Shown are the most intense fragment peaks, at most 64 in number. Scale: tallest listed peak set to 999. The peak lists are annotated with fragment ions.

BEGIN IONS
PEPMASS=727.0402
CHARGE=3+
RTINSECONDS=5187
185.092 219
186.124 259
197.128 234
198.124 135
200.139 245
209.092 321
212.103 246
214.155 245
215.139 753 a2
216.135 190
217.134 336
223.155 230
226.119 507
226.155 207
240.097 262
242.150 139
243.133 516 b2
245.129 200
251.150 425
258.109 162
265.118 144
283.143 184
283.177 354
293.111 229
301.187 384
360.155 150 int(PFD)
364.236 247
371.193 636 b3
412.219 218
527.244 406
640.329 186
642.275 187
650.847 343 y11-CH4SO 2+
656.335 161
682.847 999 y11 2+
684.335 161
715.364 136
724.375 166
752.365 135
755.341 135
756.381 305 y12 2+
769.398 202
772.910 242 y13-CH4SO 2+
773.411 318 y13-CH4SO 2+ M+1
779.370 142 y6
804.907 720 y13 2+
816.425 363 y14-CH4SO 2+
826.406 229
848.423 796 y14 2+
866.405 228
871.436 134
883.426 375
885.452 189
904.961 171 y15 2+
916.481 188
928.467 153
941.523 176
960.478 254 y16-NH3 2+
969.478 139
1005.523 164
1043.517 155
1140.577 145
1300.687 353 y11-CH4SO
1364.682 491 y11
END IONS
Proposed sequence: LEQISPFPFDLIM(ox)REAEK
Confidence: 90%
Mods: oxidation on M13
Matched intensity: 42%
Bonds covered: 7 of 17
Neutral mass: 2178.099 Da

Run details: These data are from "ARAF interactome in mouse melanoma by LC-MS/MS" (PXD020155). Taxon: Mus musculus. Conditions of this sample: strain: NRAS-mutated mouse melanoma cells; material: cultured melanoma cells; medium: HAM F-12 with 10% fetal bovine serum; extract: anti-ARAF immunoprecipitation, on-bead tryptic digest. Digested with trypsin. The spectra come from Q Exactive HF-X, and fragmentation was by HCD.